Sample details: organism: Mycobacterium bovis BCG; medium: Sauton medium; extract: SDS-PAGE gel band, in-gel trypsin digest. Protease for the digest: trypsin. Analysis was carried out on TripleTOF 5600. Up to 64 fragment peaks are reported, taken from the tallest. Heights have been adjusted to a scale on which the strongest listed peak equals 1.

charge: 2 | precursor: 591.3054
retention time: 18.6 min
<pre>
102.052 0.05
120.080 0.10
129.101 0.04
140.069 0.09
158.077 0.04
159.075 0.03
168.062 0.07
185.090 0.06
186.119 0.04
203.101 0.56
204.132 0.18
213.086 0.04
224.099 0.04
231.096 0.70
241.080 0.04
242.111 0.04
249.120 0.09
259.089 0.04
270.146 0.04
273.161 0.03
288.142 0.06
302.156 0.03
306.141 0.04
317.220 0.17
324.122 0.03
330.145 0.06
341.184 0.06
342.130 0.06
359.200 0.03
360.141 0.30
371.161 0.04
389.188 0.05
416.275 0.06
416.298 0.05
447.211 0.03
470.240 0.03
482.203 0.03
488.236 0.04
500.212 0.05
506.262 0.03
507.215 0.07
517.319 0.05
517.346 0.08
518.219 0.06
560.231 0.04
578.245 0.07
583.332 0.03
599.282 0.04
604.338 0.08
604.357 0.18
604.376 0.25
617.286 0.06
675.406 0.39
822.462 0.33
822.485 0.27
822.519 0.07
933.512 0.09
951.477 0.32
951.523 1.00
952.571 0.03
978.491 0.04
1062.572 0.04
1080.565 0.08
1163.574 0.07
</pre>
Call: TEEFASTVLGK
Estimated confidence: 99%
Molecular formula: C52H84N12O19; Precursor mass error: -1.1 ppm; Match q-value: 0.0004
Assigned peaks:
<pre>
102.052 0.05 unassigned
120.080 0.10 Imm-F
129.101 0.04 unassigned
140.069 0.09 unassigned
158.077 0.04 unassigned
159.075 0.03 unassigned
168.062 0.07 unassigned
185.090 0.06 unassigned
186.119 0.04 unassigned
203.101 0.56 a2
204.132 0.18 y2
213.086 0.04 b2-18
224.099 0.04 unassigned
231.096 0.70 b2
241.080 0.04 unassigned
242.111 0.04 unassigned
249.120 0.09 unassigned
259.089 0.04 unassigned
270.146 0.04 unassigned
273.161 0.03 unassigned
288.142 0.06 unassigned
302.156 0.03 unassigned
306.141 0.04 unassigned
317.220 0.17 y3
324.122 0.03 unassigned
330.145 0.06 unassigned
341.184 0.06 unassigned
342.130 0.06 b3-18
359.200 0.03 unassigned
360.141 0.30 b3
371.161 0.04 unassigned
389.188 0.05 unassigned
416.275 0.06 unassigned
416.298 0.05 unassigned
447.211 0.03 unassigned
470.240 0.03 unassigned
482.203 0.03 unassigned
488.236 0.04 unassigned
500.212 0.05 unassigned
506.262 0.03 unassigned
507.215 0.07 b4
517.319 0.05 unassigned
517.346 0.08 unassigned
518.219 0.06 unassigned
560.231 0.04 b5-18
578.245 0.07 b5
583.332 0.03 unassigned
599.282 0.04 unassigned
604.338 0.08 unassigned
604.357 0.18 unassigned
604.376 0.25 y6
617.286 0.06 unassigned
675.406 0.39 y7
822.462 0.33 y8
822.485 0.27 unassigned
822.519 0.07 unassigned
933.512 0.09 y9-18
951.477 0.32 unassigned
951.523 1.00 y9
952.571 0.03 unassigned
978.491 0.04 b9
1062.572 0.04 unassigned
1080.565 0.08 y10
1163.574 0.07 unassigned
</pre>